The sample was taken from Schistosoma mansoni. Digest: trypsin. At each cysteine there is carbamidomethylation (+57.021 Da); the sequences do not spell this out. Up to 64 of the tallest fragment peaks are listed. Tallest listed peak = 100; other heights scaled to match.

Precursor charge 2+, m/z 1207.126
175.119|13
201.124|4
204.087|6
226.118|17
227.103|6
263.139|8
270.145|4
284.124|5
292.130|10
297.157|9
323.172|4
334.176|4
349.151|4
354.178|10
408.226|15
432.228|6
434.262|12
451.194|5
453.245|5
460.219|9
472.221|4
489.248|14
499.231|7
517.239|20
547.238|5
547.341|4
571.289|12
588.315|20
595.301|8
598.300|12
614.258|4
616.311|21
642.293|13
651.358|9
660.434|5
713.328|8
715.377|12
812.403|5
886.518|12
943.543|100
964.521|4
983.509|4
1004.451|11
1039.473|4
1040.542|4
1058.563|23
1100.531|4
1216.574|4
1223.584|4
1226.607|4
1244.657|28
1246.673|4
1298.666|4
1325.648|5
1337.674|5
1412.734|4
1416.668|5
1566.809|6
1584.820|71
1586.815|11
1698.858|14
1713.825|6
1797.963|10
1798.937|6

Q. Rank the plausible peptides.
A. {"GPAGAYVVNPGSVWN(+0.98)GPELLSSLK": "near certain, 98%"}

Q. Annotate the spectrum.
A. {"LS internal": 201.12, "b3": 226.12, "PE internal": 227.10, "YV internal": 263.14, "GPE internal": 284.12, "GAY internal": 292.13, "PAGA internal": 297.16, "AYV internal": 334.18, "b5": 354.18, "y4": 434.26, "PAGAY internal": 460.22, "a6": 489.25, "b6-H2O": 499.23, "b6": 517.24, "y5": 547.34, "a7": 588.32, "b7-H2O": 598.30, "b7": 616.31, "y6": 660.43, "b8": 715.38, "b9-NH3": 812.40, "y8": 886.52, "y9": 943.54, "b11": 983.51, "y10-H2O": 1040.54, "y10": 1058.56, "y11": 1244.66, "b14-H2O": 1337.67, "y13-H2O": 1412.73, "y15-H2O": 1566.81, "y15": 1584.82, "y16": 1698.86, "y17": 1797.96}

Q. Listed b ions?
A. b3, b5, b6, b7, b8 and b11.

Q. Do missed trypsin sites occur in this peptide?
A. No.